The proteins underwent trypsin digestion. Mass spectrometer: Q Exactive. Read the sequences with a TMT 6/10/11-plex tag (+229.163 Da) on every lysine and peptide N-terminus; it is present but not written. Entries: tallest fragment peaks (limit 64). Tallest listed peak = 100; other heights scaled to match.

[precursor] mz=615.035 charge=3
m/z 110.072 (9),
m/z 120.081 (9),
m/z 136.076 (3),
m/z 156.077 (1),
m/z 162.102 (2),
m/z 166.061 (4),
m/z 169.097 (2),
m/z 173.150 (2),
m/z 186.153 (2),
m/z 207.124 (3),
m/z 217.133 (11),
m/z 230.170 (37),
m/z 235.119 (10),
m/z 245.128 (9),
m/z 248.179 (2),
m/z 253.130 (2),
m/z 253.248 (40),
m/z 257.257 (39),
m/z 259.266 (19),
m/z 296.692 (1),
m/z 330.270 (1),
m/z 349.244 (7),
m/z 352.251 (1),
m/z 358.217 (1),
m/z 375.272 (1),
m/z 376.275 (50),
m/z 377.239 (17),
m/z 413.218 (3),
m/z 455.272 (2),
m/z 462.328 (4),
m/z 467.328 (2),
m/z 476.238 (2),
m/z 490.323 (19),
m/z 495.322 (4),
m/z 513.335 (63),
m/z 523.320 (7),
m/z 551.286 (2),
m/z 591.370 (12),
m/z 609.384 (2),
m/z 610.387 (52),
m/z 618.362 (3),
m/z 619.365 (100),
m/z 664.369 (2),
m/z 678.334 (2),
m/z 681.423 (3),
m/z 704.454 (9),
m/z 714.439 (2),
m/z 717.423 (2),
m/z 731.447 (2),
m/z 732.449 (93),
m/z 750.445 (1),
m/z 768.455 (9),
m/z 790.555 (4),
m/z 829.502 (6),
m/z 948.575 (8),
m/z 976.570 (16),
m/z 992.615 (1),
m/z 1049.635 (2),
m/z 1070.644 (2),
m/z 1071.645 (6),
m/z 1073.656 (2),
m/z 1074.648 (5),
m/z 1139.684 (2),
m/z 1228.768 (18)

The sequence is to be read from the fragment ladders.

Given a precursor m/z of 615.035 and a charge of 3+, the neutral mass equals 1842.083 Da.

y series, C-terminal end first, starting from the mass of water plus a proton (19.018):
y1 376.275: +357.257 = K(+229.16)
y2 513.335: +137.060 = H
y3 610.387: +97.052 = P
y4 681.423: +71.036 = A
y5 768.455: +87.032 = S
Final y -> MH+: 1074.64 = unidentified residues

b series from the N-terminal end, starting value H+ (1.007):
b1 377.239: +376.232 = F with the terminal +229.16
b2 490.323: +113.084 = L/I
b3 619.365: +129.042 = E
b4 732.449: +113.084 = L/I
b5 829.502: +97.053 = P
b6 976.570: +147.068 = F

From b 976.570, y 768.455 and the neutral mass: 99.07 = V

The matching sequence is FLELPFVSAPHK, which has a calculated mass of 1842.081 Da. Caveat: nothing in these steps tells L from I.

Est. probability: 0.99
Fragment annotation: b3 (619.365); b4 (732.449); y2 (513.335); y3 (610.387); y1 (376.275); cleaved tag (230.170); b2 (490.323); b1 (377.239); b6 (976.570); a3 (591.370); internal PF-CO (217.133); internal PH (235.119); immonium F (120.081); a4 (704.454); immonium H (110.072); internal PF (245.128); y5 (768.455); a6 (948.575); a1 (349.244); b5 (829.502); a2 (462.328); y2-H2O (495.322); y4 (681.423); internal PH-CO (207.124); b4-H2O (714.439); internal AP (169.097); y5-H2O (750.445)